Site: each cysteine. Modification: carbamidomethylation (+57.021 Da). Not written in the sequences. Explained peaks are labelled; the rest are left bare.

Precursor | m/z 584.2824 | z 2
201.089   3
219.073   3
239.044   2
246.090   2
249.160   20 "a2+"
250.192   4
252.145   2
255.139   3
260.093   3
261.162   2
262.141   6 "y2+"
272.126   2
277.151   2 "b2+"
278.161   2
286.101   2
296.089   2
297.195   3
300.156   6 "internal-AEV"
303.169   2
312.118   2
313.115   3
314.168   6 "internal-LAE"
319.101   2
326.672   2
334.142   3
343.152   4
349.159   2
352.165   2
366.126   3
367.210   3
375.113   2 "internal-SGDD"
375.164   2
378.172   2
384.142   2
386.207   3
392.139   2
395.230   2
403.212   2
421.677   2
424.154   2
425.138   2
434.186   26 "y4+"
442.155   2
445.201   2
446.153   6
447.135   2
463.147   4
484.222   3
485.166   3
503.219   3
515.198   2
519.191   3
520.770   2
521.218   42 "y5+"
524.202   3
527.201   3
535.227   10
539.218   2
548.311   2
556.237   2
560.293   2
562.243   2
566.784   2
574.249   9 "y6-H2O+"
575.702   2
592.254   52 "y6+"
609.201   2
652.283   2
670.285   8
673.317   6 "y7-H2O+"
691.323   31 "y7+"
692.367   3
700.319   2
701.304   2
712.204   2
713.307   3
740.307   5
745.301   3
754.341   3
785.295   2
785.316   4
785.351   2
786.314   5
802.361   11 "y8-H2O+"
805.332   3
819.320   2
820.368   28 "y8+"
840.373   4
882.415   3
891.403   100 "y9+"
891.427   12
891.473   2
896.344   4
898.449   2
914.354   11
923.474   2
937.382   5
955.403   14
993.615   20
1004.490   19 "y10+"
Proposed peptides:
  YLAEVASGDDK, confident, 99%
Modified residues: none
Molecular formula: C50H78N12O20
Theoretical neutral mass: 1166.5455 Da
Matched intensity: 56%
Backbone bonds with an ion: 8 of 10
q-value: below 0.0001
Measured neutral mass: 1166.550 Da
Residues the ladder does not order: G8-D9, D10-K11

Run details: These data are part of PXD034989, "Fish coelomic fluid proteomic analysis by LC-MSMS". Proteins were proteolysed with trypsin. For these measurements the instrument was timsTOF Pro.